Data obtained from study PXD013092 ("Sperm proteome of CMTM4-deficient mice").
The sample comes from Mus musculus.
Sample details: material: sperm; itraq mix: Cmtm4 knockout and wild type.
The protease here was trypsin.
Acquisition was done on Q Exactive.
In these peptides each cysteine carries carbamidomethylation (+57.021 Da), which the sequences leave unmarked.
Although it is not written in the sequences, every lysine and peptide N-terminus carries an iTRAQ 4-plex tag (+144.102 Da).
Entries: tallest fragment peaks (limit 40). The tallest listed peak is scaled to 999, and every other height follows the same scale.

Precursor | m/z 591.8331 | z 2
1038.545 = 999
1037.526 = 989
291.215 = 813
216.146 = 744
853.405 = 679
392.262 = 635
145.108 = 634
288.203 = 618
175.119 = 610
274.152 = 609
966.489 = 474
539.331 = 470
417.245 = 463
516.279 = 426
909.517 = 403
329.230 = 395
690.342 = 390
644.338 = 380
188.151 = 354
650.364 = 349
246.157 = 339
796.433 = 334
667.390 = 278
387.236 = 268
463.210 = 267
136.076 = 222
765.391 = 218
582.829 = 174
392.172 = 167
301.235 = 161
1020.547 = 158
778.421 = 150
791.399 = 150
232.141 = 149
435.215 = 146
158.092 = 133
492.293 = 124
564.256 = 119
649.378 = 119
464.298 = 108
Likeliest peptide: ELEQFTK (confidence 99%)
Chemical formula: C48[13C]6H87N11[15N]2O16
Matched intensity: 43%
Backbone bonds with an ion: 6 of 6
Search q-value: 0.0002
Protein: NADH dehydrogenase [ubiquinone] 1 beta subcomplex subunit 10 (Ndufb10, Q9DCS9)
Position in protein: 128-134
Peaks accounted for: 291.215 -> y1+, 392.262 -> y2+, 145.108 -> tag ion, 274.152 -> b1+, 539.331 -> y3+, 516.279 -> b3+, 909.517 -> y6+, 644.338 -> b4+, 650.364 -> y4-NH3+, 246.157 -> a1+, 796.433 -> y5+, 667.390 -> y4+, 387.236 -> b2+, 582.829 -> prec-H2O++, 778.421 -> y5-H2O+, 791.399 -> b5+, 649.378 -> y4-H2O+